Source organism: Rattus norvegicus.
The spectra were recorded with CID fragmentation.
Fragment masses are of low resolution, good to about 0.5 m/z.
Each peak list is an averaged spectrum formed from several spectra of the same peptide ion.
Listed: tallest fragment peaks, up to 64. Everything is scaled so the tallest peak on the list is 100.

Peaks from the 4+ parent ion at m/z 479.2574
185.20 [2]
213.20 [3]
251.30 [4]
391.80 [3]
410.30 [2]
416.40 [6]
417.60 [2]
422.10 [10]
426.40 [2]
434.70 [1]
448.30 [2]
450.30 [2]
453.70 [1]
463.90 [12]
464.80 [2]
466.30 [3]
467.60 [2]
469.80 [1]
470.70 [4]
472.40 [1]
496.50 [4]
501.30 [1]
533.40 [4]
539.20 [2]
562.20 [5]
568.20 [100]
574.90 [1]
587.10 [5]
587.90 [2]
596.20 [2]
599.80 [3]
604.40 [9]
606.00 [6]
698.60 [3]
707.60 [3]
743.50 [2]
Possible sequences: {"VLSQWKPEDSKDPTKR": "99%"}
Share of listed intensity explained: 57% | Species: Rattus norvegicus | Stretches of unproven order: V1-L2, S3-K6, P7-D9, S10-D12, P13-R16
Fragment ions:
y4 2+ 251.30
y7 2+ 416.40
y10 2+ 587.10
y14 3+ 568.20
b2 213.20
b12 2+ 707.60
b4-H2O 410.30
a2 185.20